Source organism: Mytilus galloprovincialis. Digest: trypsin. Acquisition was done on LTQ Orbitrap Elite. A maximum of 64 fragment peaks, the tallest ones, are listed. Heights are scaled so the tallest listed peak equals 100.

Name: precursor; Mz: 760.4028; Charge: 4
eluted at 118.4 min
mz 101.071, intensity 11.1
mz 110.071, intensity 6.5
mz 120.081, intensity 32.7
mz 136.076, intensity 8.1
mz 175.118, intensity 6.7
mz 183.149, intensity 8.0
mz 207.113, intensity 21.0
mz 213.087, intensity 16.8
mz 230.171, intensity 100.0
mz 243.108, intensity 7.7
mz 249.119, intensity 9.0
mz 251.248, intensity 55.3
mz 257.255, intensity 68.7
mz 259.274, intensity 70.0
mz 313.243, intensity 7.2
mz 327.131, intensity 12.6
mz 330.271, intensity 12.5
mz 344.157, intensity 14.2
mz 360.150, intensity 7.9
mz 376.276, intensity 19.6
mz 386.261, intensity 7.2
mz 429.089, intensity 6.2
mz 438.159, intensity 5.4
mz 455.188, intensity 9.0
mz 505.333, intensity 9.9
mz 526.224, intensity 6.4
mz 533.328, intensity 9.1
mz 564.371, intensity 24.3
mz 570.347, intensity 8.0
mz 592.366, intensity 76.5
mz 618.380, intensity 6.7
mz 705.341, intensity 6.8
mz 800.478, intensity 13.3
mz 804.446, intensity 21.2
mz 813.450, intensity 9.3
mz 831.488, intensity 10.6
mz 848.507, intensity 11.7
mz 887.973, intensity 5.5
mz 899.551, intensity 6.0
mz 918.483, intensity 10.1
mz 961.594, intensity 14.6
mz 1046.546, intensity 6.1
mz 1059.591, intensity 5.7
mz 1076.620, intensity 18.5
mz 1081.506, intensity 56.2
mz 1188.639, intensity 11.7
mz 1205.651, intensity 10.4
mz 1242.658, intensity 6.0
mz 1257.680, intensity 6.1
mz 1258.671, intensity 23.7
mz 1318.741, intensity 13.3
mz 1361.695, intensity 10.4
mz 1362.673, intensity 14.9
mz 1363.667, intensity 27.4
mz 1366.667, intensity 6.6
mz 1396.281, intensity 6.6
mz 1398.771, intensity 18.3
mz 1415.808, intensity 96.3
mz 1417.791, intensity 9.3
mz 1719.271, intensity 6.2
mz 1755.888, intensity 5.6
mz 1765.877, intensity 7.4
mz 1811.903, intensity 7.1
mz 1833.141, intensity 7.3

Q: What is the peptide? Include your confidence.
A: SFK(+229.16)PDNQAFSSGQPLEDLTTNRK(+229.16) (very strong)

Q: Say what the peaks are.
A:
mz,ion
101.071,imm Q
120.081,imm F
207.113,a2+
230.171,tag ion
327.131,int(PDN)
360.150,int(SSGQ)
376.276,y1+
455.188,int(PDNQ)
526.224,int(PDNQA)
564.371,a3+
592.366,b3+
804.446,b5+
831.488,y5-NH3+
848.507,y5+
887.973,y14++
918.483,b6+
961.594,y6+
1046.546,b7+
1059.591,y7-NH3+
1076.620,y7+
1188.639,y8-NH3+
1205.651,y8+
1318.741,y9+
1398.771,y10-NH3+
1415.808,y10+

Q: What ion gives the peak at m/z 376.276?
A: What appears at m/z 376.276 is y1+, namely the last residue (K), charge 1+.

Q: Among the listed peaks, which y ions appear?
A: y1, y5, y6, y7, y8, y9, y10 and y14.